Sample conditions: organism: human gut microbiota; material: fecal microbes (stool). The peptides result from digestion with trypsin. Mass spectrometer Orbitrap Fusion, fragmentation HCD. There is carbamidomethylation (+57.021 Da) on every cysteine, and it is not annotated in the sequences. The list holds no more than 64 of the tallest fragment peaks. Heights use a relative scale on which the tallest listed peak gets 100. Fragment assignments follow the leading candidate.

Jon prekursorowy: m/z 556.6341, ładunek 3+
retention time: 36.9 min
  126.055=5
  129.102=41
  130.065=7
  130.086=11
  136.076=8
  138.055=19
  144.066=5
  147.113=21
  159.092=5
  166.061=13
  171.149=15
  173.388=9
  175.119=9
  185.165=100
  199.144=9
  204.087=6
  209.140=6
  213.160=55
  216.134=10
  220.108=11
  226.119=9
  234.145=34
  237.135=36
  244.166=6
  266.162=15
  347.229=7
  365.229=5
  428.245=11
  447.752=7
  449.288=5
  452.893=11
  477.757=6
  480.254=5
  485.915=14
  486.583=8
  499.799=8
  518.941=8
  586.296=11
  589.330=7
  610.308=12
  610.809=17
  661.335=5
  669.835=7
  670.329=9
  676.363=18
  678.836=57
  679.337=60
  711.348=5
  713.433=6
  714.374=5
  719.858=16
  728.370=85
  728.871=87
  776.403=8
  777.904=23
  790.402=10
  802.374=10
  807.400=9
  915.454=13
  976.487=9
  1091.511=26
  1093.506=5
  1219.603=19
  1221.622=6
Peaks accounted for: y1-H2O (129.102) | y1-NH3 (130.086) | y1 (147.113) | imm. W (159.092) | int VV-CO (171.149) | a2 (185.165) | int VV (199.144) | int VH-CO (209.140) | b2 (213.160) | y2-H2O (216.134) | y2 (234.145) | int VH (237.135) | int HK (266.162) | y3 (347.229) | int VHK (365.229) | b4 (449.288) | y11 3+ (452.893) | int VHKD (480.254) | y12 3+ (485.915) | y13 3+ (518.941) | y5 (589.330) | y10 2+ (610.308) | y10 2+ 13C (610.809) | b11 2+ (661.335) | y11-H2O 2+ (669.835) | y11-NH3 2+ (670.329) | y6 (676.363) | y11 2+ (678.836) | y11 2+ 13C (679.337) | y12-NH3 2+ (719.858) | y12 2+ (728.370) | y12 2+ 13C (728.871) | y13 2+ (777.904) | y7 (790.402) | y8 (976.487) | y9 (1091.511) | y10 (1219.603)
Putative peptide: IVVHKDWNSNQISK
Est. probability: 0.99
PTMs: none; Chemical formula: C74H118N22O22; Theoretical neutral mass: 1666.8791 Da; Error: +0.8 ppm; Explained intensity: 80%; Backbone bonds with an ion: 12 of 13